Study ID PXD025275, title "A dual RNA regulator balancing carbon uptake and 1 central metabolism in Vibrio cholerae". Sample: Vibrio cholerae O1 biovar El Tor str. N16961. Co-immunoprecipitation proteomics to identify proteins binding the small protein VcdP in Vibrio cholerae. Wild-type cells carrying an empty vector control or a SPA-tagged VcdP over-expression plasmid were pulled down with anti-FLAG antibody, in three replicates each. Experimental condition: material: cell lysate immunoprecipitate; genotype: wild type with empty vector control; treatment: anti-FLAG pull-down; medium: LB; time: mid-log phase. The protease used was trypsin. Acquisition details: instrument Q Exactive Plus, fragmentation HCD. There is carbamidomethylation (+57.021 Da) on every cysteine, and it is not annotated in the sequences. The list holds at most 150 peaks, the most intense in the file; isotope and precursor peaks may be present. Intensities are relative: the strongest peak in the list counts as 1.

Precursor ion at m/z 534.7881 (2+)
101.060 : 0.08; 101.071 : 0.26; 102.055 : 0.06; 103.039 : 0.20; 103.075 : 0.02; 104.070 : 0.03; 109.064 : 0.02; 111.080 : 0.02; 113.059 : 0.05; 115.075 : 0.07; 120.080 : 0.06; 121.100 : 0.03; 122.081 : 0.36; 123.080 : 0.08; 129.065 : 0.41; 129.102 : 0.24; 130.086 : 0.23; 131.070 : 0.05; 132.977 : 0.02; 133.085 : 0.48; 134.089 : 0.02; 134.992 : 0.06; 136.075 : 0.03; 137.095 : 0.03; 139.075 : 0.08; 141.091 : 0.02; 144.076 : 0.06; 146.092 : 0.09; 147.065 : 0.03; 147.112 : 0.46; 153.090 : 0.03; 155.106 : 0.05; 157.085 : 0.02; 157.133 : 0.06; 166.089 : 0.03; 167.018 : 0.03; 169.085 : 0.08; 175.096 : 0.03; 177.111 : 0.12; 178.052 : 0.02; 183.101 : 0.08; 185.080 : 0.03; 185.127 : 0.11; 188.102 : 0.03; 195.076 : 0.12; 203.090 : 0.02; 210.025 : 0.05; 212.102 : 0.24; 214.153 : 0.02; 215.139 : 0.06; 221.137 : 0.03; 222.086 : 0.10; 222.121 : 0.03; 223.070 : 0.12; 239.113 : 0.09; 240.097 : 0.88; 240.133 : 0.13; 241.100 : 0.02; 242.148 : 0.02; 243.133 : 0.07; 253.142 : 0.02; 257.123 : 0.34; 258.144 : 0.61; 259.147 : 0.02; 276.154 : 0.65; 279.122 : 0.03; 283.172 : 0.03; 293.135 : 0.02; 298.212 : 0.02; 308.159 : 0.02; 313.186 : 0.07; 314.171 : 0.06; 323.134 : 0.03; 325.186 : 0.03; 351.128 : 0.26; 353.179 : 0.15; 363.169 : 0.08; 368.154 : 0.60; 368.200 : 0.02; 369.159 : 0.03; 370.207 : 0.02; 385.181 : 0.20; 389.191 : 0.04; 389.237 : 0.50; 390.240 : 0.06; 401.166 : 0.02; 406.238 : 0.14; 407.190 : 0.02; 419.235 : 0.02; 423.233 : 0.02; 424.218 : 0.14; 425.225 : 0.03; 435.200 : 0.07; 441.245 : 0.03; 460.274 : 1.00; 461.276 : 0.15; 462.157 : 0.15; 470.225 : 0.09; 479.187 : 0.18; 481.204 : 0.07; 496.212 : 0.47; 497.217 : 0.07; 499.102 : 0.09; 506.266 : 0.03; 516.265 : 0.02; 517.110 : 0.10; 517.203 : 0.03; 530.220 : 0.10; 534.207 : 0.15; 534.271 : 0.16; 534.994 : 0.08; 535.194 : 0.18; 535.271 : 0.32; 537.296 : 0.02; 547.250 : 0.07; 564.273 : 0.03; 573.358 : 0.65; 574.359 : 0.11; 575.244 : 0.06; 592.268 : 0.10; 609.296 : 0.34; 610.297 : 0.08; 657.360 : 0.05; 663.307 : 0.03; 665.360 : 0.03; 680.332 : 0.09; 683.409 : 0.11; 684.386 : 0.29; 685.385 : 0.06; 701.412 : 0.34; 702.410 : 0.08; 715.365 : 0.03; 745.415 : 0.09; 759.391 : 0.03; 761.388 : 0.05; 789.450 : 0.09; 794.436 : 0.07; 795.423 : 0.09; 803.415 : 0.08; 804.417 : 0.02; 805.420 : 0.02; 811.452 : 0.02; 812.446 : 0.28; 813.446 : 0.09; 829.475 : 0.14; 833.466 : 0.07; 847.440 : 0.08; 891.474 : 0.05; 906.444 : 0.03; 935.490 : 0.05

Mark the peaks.
* 147.112 = y1 +K
* 276.154 = y2 +E
* 389.237 = y3 +I
* 460.274 = y4 +A
* 573.358 = y5 +L
* 701.412 = y6 +Q
* 829.475 = y7 +Q
* 240.097 = b2 +[Gln->pyro-Glu]-QQ
* 368.154 = b3 +Q
* 496.212 = b4 +Q
* 609.296 = b5 +L
* 680.332 = b6 +A
* 129.102 = y1-H2O
* 130.086 = y1-NH3
* 258.144 = y2-H2O
* 683.409 = y6-H2O
* 684.386 = y6-NH3
* 812.446 = y7-NH3
* 406.238 = y7-H2O²⁺
* 222.086 = b2-H2O
* 223.070 = b2-NH3
* 351.128 = b3-NH3
* 479.187 = b4-NH3
* 592.268 = b5-NH3
* 663.307 = b6-NH3
* 212.102 = a2
* 157.133 = int. LA-CO
* 185.127 = int. LA
* 214.153 = int. QL-CO
* 215.139 = int. IE-CO
* 242.148 = int. QL
* 243.133 = int. IE
* 257.123 = int. QQ
* 298.212 = int. LAI
* 313.186 = int. QLA
* 314.171 = int. AIE
* 370.207 = int. QQL
* 385.181 = int. QQQ
* 441.245 = int. QQLA
* 101.071 = immonium Q
* 102.055 = immonium E
* 241.100 = b2 13C
* 259.147 = y2-H2O 13C
* 369.159 = b3 13C
* 390.240 = y3 13C
* 461.276 = y4 13C
* 497.217 = b4 13C
* 574.359 = y5 13C
* 610.297 = b5 13C
* 685.385 = y6-NH3 13C
* 702.410 = y6 13C
* 813.446 = y7-NH3 13C

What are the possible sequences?
1. [Gln->pyro-Glu]-QQQQLAIEK | 0.99